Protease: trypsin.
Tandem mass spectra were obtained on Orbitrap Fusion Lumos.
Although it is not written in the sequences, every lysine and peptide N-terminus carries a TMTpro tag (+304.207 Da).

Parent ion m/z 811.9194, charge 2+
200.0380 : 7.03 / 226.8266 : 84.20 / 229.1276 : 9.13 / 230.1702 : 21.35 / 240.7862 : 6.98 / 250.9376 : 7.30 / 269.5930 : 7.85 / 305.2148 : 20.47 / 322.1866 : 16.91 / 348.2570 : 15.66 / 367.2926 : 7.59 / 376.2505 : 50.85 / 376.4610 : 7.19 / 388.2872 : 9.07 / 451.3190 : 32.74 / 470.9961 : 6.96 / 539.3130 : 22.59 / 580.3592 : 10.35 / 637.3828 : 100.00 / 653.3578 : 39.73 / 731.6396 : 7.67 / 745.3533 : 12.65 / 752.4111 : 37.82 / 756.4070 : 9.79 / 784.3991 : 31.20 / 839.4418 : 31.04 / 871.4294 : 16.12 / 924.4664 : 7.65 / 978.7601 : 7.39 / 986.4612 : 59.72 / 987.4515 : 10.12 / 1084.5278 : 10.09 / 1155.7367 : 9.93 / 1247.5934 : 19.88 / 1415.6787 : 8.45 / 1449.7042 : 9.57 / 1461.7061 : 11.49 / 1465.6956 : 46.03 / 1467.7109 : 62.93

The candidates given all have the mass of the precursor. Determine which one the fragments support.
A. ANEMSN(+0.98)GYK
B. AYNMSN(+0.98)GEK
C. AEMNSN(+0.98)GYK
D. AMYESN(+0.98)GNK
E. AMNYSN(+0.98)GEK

B. Tally of matched b and y ions: 3 for A, 13 for B, 3 for C, 3 for D and 10 for E.

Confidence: 0.99
Interpreted peaks: tag ion at 305.21 | a1 at 348.26 | b1 at 376.25 | y1 at 451.32 | b2 at 539.31 | y2 at 580.36 | y3 at 637.38 | b3 at 653.36 | y4 at 752.41 | a4 at 756.41 | b4 at 784.40 | y5 at 839.44 | b5 at 871.43 | b6 at 986.46 | y7 at 1084.53 | y8 at 1247.59